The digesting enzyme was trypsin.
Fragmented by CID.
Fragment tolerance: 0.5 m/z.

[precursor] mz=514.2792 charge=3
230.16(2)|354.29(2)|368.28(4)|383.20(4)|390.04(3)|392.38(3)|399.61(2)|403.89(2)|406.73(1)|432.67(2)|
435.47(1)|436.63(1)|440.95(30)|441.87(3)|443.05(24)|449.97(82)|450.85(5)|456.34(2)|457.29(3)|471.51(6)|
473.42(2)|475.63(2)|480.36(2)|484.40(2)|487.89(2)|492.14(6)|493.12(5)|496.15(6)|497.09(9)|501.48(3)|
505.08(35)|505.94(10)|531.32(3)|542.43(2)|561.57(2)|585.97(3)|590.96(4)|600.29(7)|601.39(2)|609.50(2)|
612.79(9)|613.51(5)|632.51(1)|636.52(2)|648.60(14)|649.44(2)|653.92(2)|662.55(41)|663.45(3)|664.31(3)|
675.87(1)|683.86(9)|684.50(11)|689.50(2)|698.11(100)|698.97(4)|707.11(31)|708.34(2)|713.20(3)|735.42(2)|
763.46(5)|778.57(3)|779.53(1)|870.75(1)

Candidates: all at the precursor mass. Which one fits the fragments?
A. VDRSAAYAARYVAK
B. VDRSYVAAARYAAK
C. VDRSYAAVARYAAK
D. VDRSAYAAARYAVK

A.

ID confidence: 99%
Marked peaks: 698.11 [b13++]; 662.55 [b12++]; 707.11 [y6]; 443.05 [y12+++]; 612.79 [b11++]; 600.29 [b6]; 471.51 [y8++]; 763.46 [b7]; 778.57 [y7]; 531.32 [b10++]; 585.97 [y11++]; 601.39 [b6 M+1]; 779.53 [y7 M+1]